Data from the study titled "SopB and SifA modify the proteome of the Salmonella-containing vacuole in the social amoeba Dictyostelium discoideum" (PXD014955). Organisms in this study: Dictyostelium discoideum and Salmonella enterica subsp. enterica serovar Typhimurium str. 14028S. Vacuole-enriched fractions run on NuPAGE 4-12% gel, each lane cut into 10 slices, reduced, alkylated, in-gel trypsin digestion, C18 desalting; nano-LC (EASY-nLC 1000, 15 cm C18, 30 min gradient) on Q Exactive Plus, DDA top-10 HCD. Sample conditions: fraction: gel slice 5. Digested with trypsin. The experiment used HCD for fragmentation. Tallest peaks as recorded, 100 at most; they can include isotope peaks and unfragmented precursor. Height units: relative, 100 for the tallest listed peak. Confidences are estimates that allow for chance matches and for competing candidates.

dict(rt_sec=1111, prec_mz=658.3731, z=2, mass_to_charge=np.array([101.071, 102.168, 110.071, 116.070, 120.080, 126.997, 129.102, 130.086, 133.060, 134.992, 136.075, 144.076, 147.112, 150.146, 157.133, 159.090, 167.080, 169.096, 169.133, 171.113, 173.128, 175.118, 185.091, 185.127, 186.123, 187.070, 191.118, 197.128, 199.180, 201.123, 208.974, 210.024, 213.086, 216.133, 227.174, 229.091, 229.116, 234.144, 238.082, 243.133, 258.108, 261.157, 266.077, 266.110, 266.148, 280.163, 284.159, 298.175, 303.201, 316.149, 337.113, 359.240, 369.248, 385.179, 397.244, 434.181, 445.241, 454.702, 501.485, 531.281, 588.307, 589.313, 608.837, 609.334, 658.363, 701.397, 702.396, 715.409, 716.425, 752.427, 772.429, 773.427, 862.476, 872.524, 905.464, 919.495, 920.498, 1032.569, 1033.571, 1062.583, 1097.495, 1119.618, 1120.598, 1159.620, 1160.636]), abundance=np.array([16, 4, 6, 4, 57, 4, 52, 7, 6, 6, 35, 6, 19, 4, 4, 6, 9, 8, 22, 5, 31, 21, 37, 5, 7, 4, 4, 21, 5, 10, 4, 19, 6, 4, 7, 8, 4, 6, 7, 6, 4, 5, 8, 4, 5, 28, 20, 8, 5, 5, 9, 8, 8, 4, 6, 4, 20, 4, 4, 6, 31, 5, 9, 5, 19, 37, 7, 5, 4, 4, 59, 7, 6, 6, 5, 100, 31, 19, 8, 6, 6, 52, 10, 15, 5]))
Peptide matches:
1. VPSIFAIGD(+57.02)AIR - likely
Neutral mass: 1314.732 Da
Peaks accounted for: [(175.118, "y1"), (359.240, "y3"), (531.281, "y4"), (588.307, "y5"), (701.397, "y6"), (772.429, "y7"), (919.495, "y8"), (1032.569, "y9"), (1119.618, "y10"), (608.837, "y11^2+"), (197.128, "b2"), (284.159, "b3"), (397.244, "b4"), (266.148, "b3-18"), (169.133, "a2"), (369.248, "a4"), (157.133, "int(AI-28)"), (167.080, "int(PS-18)"), (171.113, "int(IG)"), (173.128, "int(SI-28)"), (185.091, "int(PS)"), (185.127, "int(AI)"), (201.123, "int(SI)"), (261.157, "int(IF)"), (280.163, "int(PSI-18)"), (298.175, "int(PSI)"), (445.241, "int(PSIF)"), (120.080, "immonium F"), (589.313, "y5 M+1"), (609.334, "y11^2+ M+1"), (702.396, "y6 M+1"), (773.427, "y7 M+1"), (920.498, "y8 M+1"), (1033.571, "y9 M+1")]